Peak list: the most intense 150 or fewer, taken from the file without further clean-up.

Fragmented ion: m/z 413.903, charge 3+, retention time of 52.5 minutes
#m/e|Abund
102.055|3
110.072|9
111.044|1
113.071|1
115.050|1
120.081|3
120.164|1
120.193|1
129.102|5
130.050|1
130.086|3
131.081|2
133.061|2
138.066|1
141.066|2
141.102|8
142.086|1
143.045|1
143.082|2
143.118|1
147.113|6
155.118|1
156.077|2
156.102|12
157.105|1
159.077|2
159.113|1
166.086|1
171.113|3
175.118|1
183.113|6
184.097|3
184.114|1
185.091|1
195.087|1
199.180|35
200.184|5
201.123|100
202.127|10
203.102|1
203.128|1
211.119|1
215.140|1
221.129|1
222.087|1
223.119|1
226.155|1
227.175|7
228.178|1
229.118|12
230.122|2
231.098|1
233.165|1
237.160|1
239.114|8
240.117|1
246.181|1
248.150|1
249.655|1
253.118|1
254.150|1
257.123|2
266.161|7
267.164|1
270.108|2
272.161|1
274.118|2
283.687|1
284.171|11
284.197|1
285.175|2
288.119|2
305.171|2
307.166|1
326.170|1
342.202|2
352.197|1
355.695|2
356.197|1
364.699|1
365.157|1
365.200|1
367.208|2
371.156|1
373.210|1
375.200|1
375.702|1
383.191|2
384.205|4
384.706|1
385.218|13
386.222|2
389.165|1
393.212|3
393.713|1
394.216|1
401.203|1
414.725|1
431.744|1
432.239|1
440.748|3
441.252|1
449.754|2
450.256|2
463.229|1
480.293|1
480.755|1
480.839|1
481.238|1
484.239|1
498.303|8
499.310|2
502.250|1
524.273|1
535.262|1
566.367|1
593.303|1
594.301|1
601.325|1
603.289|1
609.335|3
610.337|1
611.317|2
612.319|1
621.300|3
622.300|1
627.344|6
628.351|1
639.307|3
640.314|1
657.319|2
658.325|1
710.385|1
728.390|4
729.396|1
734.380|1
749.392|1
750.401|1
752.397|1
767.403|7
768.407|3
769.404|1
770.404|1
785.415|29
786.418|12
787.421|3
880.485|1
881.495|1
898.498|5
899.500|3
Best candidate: DILLGTEITHK, 99%
Modifications: none
Molecular formula: C55H94N14O18
Explained intensity: 79%
Cleavages seen: 9 of 10
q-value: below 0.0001
Source protein: Protein piwi (piwi, Q9VKM1)
Protein's organism: Drosophila melanogaster
Precursor neutral mass: 1238.687 Da
Residues whose order the peaks leave open: D1-I2
Ions assigned: y1 147.11; y2 284.17; y3 385.22; y4 498.30; y4^2 249.66; y5 627.34; y6 728.39; y6^2 364.70; y7 785.42; y7^2 393.21; y8 898.50; y8^2 449.75; b2 229.12; b3 342.20; y1-18 129.10; y1-17 130.09; y2-18 266.16; y3-18 367.21; y4-18 480.29; y5-18 609.34; y5-18^2 305.17; y6-18 710.39; y6-18^2 355.70; y7-18 767.40; y7-18^2 384.21; y8-18 880.49; y8-18^2 440.75; a2 201.12; internal GT-28 131.08; internal GT-18 141.07; internal LG-28 143.12; internal GT 159.08; internal LG 171.11; internal IL-28 199.18; internal TE-28 203.10; internal TH-28 211.12; internal IT 215.14; internal IL 227.18; internal TE 231.10; internal TH 239.11; internal LGT-18 254.15; internal GTE-18 270.11; internal LGT 272.16; internal LLG 284.20; internal GTE 288.12; internal ITH 352.20; internal LGTE 401.20; internal EITH 481.24; E immonium 102.06; H immonium 110.07; internal IL-28 13C 200.18; a2 13C 202.13; a2 13C2 203.13; internal IL 13C 228.18; b2 13C 230.12; internal TH 13C 240.12; y2-18 13C 267.16; y2 13C 285.18; y6-18^2 13C 356.20; y6^2 13C 365.20; y7-18^2 13C 384.71; y3 13C 386.22; y7^2 13C 393.71; y7^2 13C2 394.22; y8-18^2 13C 441.25; y8^2 13C 450.26; y4 13C 499.31; y5-18 13C 610.34; y5 13C 628.35; y6 13C 729.40; y7-18 13C 768.41; y7-18 13C2 769.40; y7 13C 786.42; y7 13C2 787.42; y8-18 13C 881.50; y8 13C 899.50

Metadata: The sample under study is from Drosophila melanogaster. Protein digestion was performed with trypsin. Precursors were fragmented using HCD; instrument: Q Exactive.